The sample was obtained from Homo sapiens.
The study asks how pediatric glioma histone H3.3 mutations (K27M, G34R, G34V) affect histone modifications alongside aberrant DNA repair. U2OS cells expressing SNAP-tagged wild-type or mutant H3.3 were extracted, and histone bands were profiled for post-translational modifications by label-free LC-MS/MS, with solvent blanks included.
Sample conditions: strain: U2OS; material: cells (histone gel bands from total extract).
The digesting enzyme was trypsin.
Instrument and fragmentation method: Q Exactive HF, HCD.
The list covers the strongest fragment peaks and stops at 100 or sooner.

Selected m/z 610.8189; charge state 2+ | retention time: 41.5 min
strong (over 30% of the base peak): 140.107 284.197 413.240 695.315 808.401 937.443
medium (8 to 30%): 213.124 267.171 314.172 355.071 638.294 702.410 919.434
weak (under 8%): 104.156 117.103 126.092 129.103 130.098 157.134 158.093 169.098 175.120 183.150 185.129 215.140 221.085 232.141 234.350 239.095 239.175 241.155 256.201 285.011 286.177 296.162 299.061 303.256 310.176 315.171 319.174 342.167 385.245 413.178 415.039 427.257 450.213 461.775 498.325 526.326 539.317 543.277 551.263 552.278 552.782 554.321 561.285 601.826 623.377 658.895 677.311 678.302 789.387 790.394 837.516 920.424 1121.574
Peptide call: VK(prop)EIGSTMSGR (90%)
Modifications: propionylation on K2
Monoisotopic mass: 1219.6231 Da
Matched intensity: 68%
Protein match: Histone deacetylase complex subunit SAP18 (SAP18, O00422)
Taxon: Homo sapiens
Observed mass: 1219.623 Da
Marked peaks:
- y1-NH3, 158.093
- y1, 175.120
- y2, 232.141
- a2, 256.201
- b2-NH3, 267.171
- b2, 284.197
- int. K(prop)E-CO, 286.177
- int. K(prop)E-H2O, 296.162
- int. K(prop)E, 314.172
- y3, 319.174
- a3, 385.245
- b3, 413.240
- int. K(prop)EI, 427.257
- y4, 450.213
- b4, 526.326
- y5, 551.263
- y10-H2O²⁺, 552.278
- y10-H2O²⁺+i, 552.782
- y10²⁺, 561.285
- y6, 638.294
- y7-H2O, 677.311
- y7, 695.315
- y8-H2O, 790.394
- y8, 808.401
- y9-H2O, 919.434
- y9-NH3, 920.424
- y9, 937.443
- y10, 1121.574